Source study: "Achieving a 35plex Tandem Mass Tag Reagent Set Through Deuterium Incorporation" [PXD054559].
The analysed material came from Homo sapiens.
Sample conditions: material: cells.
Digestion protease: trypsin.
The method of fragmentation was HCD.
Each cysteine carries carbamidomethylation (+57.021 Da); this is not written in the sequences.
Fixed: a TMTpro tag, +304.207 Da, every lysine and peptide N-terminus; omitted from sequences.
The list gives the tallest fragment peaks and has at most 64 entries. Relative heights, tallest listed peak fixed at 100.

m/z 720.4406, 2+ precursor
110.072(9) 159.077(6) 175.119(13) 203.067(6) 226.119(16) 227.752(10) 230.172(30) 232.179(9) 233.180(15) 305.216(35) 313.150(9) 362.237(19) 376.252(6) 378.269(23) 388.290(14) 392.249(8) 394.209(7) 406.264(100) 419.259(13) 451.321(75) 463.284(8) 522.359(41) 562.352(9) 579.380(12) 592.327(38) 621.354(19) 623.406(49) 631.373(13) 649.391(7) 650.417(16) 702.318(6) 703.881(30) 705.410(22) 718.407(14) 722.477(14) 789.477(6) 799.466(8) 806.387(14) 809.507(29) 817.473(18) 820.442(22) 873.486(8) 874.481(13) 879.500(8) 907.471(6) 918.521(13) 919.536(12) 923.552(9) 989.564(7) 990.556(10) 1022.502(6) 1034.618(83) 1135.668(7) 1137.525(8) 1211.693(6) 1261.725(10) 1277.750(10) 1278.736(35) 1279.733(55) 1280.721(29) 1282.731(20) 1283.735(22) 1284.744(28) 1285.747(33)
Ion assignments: y_1 = 451.32, y_2 = 522.36, y_3 = 623.41, y_4 = 722.48, y_5 = 809.51, y_7 = 1034.62, b_1 = 406.26, b_3 = 631.37, b_4 = 718.41, b_5 = 817.47, b_6 = 918.52, b_7 = 989.56, b_5-H2O = 799.47, a_1 = 378.27, a_5 = 789.48, internal PQS = 313.15, intact tag = 305.22
Possible sequences:
  TPQSVTAK, very high, 99%
Modified residues: only the fixed ones; Calculated monoisotopic mass: 1438.8641 Da; Precursor error: +1.8 ppm; Share of listed intensity explained: 43%; Cleavages seen: 6 of 7; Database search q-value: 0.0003; Species: Homo sapiens; Observed mass: 1438.867 Da